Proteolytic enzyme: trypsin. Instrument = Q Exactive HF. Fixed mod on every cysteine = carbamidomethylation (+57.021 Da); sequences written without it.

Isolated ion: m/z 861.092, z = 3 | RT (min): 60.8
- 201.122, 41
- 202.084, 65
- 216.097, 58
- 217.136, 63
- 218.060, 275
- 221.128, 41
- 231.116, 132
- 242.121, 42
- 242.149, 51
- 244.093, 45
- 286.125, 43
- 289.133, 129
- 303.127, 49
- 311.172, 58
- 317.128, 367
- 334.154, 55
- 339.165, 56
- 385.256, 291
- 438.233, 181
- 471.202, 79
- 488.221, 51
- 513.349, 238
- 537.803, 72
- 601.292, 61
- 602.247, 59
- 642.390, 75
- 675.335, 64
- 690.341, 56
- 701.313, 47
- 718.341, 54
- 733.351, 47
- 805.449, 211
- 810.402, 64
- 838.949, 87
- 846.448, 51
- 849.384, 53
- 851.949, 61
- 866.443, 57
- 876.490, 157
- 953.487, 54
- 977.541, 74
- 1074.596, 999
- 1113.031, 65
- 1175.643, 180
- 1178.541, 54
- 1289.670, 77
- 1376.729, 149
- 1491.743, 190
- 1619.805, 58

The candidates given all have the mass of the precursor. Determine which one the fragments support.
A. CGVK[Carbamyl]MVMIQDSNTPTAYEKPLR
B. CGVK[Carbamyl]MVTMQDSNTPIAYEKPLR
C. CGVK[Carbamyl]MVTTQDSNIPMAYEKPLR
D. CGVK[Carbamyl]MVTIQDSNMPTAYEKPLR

Choice A (CGVK[Carbamyl]MVMIQDSNTPTAYEKPLR). Matched ions (b and y): 19 for A, 9 for B, 9 for C and 12 for D.

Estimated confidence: 90%
Marked peaks: 385.26 y3, 513.35 y4, 642.39 y5, 805.45 y6, 876.49 y7, 977.54 y8, 1074.60 y9, 537.80 y9 2+, 1175.64 y10, 1289.67 y11, 1376.73 y12, 1491.74 y13, 1619.81 y14, 810.40 y14 2+, 218.06 b2, 317.13 b3, 488.22 b4, 718.34 b6, 849.38 b7, 471.20 b4-NH3, 602.25 b5-NH3, 701.31 b6-NH3, 289.13 a3, 690.34 a6, 202.08 SN internal, 216.10 NT internal, 231.12 MV internal, 242.15 IQ internal, 244.09 QD internal, 303.13 SNT internal